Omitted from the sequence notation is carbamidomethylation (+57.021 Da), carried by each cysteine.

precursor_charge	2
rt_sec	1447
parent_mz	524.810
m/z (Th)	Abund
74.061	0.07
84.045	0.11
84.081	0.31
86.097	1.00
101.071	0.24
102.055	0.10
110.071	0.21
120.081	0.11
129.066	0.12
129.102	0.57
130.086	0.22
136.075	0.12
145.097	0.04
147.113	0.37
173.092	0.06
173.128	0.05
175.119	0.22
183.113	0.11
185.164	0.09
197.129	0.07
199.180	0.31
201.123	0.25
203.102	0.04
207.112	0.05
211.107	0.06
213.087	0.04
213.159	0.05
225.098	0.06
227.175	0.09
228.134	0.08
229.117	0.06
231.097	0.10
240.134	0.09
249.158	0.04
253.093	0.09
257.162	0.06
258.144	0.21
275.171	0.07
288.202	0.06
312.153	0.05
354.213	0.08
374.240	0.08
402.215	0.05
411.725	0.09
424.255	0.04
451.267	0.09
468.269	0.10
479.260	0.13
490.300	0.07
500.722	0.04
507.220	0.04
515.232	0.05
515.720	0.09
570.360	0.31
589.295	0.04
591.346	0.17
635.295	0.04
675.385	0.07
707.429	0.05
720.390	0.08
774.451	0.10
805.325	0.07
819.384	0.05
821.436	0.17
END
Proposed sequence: LLDHPVVQK (99%)
Theoretical neutral mass: 1047.6077 Da; Matched intensity: 64%; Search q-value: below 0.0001; From protein: NADP-dependent oxidoreductase domain-containing protein (100116032, A0A7M7G397); Neutral mass: 1047.605 Da
Annotated peaks:
147.113	y1
275.171	y2
374.240	y3
570.360	y5
354.213	y6^2
411.725	y7^2
468.269	y8^2
227.175	b2
479.260	b4
240.134	b4^2
675.385	b6
774.451	b7
129.102	y1-18
130.086	y1-17
257.162	y2-18
258.144	y2-17
199.180	a2
451.267	a4
197.129	int PV
225.098	int DH-28
228.134	int VQ
253.093	int DH
424.255	int PVVQ
84.045	imm. Q-17
84.081	imm. K-17
86.097	imm. L/I
101.071	imm. Q
110.071	imm. H
Likely interfering peptide: EVTETTTLR/2 at m/z 525.28, with y1 175.119, b2 229.117, y2 288.202, y4 490.300, y5 591.346, y6 720.390, y7 821.436

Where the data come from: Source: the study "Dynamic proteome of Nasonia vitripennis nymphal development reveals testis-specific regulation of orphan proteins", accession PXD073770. The sample was sourced from Nasonia vitripennis. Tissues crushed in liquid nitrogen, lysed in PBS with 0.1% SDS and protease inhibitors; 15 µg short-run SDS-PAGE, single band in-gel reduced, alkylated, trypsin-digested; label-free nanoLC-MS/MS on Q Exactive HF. The sample was digested using trypsin. Mass spectrometer used: Q Exactive HF.